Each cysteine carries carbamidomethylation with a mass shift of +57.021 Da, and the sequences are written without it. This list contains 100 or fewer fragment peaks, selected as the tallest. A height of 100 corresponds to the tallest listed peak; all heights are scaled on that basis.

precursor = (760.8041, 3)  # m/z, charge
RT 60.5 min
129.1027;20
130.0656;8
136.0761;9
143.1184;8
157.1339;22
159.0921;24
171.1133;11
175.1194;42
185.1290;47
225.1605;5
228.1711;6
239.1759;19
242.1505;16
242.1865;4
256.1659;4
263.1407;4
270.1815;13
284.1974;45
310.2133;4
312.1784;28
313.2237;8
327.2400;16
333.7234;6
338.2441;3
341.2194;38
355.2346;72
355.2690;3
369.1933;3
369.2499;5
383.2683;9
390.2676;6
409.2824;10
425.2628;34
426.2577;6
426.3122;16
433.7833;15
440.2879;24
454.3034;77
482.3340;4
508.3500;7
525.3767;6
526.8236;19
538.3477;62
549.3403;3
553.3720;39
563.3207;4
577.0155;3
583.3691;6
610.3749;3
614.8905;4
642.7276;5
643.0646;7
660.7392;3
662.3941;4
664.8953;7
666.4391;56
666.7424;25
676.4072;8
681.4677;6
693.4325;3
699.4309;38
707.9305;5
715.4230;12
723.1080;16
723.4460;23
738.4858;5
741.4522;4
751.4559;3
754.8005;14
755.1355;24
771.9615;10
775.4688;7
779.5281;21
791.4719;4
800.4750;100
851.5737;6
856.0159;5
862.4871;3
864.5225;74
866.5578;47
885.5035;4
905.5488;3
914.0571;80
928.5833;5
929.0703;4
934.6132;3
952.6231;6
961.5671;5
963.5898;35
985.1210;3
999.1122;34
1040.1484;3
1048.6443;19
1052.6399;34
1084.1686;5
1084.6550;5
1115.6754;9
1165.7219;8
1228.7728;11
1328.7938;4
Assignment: IAVAVVKGLTYLWSLKILHR
Certainty: 0.99
Theoretical neutral mass: 2279.3882 Da; Intensity explained: 86%; Backbone bonds with an ion: 19 of 19; Order taken from the database: none
Explained peaks:
136.0761 → imm Y
143.1184 → int AV-CO
157.1339 → a2
159.0921 → imm W
171.1133 → int AV
175.1194 → y1
185.1290 → b2
228.1711 → int VK
242.1505 → int AVA
242.1865 → int LK
270.1815 → int VAV
284.1974 → b3
312.1784 → y2
327.2400 → a4
333.7234 → y5++
341.2194 → int AVAV
355.2346 → b4
355.2690 → int LKI
369.2499 → int VAVV
390.2676 → y6++
425.2628 → y3
426.3122 → a5
433.7833 → y7++
454.3034 → b5
525.3767 → a6
526.8236 → y8++
538.3477 → y4
549.3403 → b11-H2O++
553.3720 → b6
583.3691 → y9++
614.8905 → b12++
664.8953 → y10++
666.4391 → y5
681.4677 → b7
699.4309 → y18+++
707.9305 → b13++
715.4230 → y11++
723.1080 → y19+++
723.4460 → y19+++ M+1
738.4858 → b8
754.8005 → precursor-H2O+++
755.1355 → precursor-NH3+++
771.9615 → y12++
779.5281 → y6
791.4719 → y13-H2O++
800.4750 → y13++
851.5737 → b9
856.0159 → y14-NH3++
864.5225 → y14++
866.5578 → y7
905.5488 → y15-NH3++
914.0571 → y15++
928.5833 → b17++
934.6132 → b10-H2O
952.6231 → b10
963.5898 → y16++
985.1210 → b18++
999.1122 → y17++
1048.6443 → y18++
1052.6399 → y8
1084.1686 → y19++
1115.6754 → b11
1165.7219 → y9
1228.7728 → b12
1328.7938 → y10

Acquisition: Species: Homo sapiens. The protease here was trypsin. The fragmentation method was HCD.